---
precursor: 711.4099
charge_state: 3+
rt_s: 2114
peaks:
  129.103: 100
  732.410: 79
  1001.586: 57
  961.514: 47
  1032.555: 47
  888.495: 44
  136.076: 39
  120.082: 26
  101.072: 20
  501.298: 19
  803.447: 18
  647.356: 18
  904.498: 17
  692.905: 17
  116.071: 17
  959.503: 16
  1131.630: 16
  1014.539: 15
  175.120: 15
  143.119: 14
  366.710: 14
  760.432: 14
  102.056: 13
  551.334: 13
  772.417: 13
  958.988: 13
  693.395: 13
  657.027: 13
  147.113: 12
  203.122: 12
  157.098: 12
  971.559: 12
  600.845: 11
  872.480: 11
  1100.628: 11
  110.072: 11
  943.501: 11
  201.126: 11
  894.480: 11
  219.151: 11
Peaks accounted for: 175.120 y1 +R; 732.410 y6; 366.710 y6 2+; 803.447 y7 +A; 904.498 y8 +T; 961.514 y9 +G; 1032.555 y10 +A; 1131.630 y11 +V; 647.356 b6; 760.432 b7 +L; 888.495 b8 +Q; 1001.586 b9 +L; 501.298 b9 2+; 943.501 y9-H2O; 1014.539 y10-H2O; 101.072 immonium Q; 102.056 immonium E; 120.082 immonium F
Possible sequences:
1) KFAVSNLQLVAGTAPEIFAR (prob. 90%)
Mods: none
Formula: C98H158N26O27
Mass error: +13.5 ppm
Protein: Cobalt-precorrin-7 (C15)-methyltransferase [decarboxylating]/trimethylsulfonium-tetrahydrofolate N-methyltransferase (DEACI_2573, A0A8S0WGH9)
Location: 294-313
Species: Acididesulfobacillus acetoxydans
Observed mass: 2131.208 Da
Order taken from the database: K1-N6, P15-A19

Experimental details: Sample origin: Acididesulfobacillus acetoxydans. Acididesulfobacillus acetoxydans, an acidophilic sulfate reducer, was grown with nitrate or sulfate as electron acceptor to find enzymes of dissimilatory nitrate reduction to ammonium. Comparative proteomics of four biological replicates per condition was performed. Experimental condition: strain: DSM 29876; material: cells; medium: anoxic basal medium with glycerol and yeast extract; time: mid-exponential phase; treatment: sulfate as electron acceptor (20 mM sulfate). Peptides were generated by digestion with trypsin. Acquired on Orbitrap Exploris 480 with HCD.